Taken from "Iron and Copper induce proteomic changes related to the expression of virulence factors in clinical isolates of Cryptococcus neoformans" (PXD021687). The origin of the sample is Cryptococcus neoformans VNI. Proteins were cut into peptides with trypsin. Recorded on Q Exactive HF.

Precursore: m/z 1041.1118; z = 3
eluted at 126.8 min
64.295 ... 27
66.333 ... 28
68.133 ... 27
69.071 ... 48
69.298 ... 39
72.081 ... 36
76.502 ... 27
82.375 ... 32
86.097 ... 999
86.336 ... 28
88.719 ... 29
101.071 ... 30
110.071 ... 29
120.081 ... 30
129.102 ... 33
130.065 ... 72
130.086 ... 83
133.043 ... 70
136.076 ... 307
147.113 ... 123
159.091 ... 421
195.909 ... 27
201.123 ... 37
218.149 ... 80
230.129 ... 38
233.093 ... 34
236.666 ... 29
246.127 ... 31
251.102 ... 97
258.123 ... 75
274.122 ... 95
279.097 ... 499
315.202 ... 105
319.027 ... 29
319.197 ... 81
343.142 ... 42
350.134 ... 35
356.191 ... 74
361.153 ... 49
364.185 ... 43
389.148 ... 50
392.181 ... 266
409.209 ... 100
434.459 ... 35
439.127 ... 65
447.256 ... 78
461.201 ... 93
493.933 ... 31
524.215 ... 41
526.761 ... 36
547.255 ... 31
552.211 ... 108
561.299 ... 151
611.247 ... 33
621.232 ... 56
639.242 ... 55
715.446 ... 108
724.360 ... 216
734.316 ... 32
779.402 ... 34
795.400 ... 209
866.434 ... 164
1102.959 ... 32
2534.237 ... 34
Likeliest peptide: YDIC[Carbamidomethyl]SIEDPFHEDDFDAWAAYNQTAK
Estimated confidence: firm, 99%
PTMs: carbamidomethylation on C4
Molecular formula: C139H189N33O48S
Calculated mass: 3120.3083 Da
Mass error: +1.7 ppm
Matched intensity: 79%
Backbone bonds with an ion: 13 of 25
Source protein: phosphopyruvate hydratase (CNAG_03072, J9VGV0)
Position in protein: 289-314
Species: Cryptococcus neoformans
Neutral mass: 3120.314 Da
Fragment matches:
64.295 ... 27 [unassigned]
66.333 ... 28 [unassigned]
68.133 ... 27 [unassigned]
69.071 ... 48 [unassigned]
69.298 ... 39 [unassigned]
72.081 ... 36 [unassigned]
76.502 ... 27 [unassigned]
82.375 ... 32 [unassigned]
86.097 ... 999 [imm(L/I)]
86.336 ... 28 [unassigned]
88.719 ... 29 [unassigned]
101.071 ... 30 [imm(Q)]
110.071 ... 29 [imm(H)]
120.081 ... 30 [imm(F)]
129.102 ... 33 [y1-H2O+]
130.065 ... 72 [unassigned]
130.086 ... 83 [y1-NH3+]
133.043 ... 70 [imm(C(cam))]
136.076 ... 307 [imm(Y)]
147.113 ... 123 [y1+]
159.091 ... 421 [imm(W)]
195.909 ... 27 [unassigned]
201.123 ... 37 [y2-NH3+]
218.149 ... 80 [y2+]
230.129 ... 38 [AW-CO internal]
233.093 ... 34 [unassigned]
236.666 ... 29 [unassigned]
246.127 ... 31 [IC[Carbamidomethyl]-CO internal]
251.102 ... 97 [a2+]
258.123 ... 75 [AW internal]
274.122 ... 95 [IC[Carbamidomethyl] internal]
279.097 ... 499 [b2+]
315.202 ... 105 [unassigned]
319.027 ... 29 [unassigned]
319.197 ... 81 [y3+]
343.142 ... 42 [IC[Carbamidomethyl]S-H2O internal]
350.134 ... 35 [unassigned]
356.191 ... 74 [unassigned]
361.153 ... 49 [IC[Carbamidomethyl]S internal]
364.185 ... 43 [a3+]
389.148 ... 50 [DIC[Carbamidomethyl] internal]
392.181 ... 266 [b3+]
409.209 ... 100 [unassigned]
434.459 ... 35 [unassigned]
439.127 ... 65 [unassigned]
447.256 ... 78 [y4+]
461.201 ... 93 [unassigned]
493.933 ... 31 [unassigned]
524.215 ... 41 [a4+]
526.761 ... 36 [y9++]
547.255 ... 31 [unassigned]
552.211 ... 108 [b4+]
561.299 ... 151 [y5+]
611.247 ... 33 [a5+]
621.232 ... 56 [b5-H2O+]
639.242 ... 55 [b5+]
715.446 ... 108 [unassigned]
724.360 ... 216 [y6+]
734.316 ... 32 [b6-H2O+]
779.402 ... 34 [unassigned]
795.400 ... 209 [y7+]
866.434 ... 164 [y8+]
1102.959 ... 32 [unassigned]
2534.237 ... 34 [unassigned]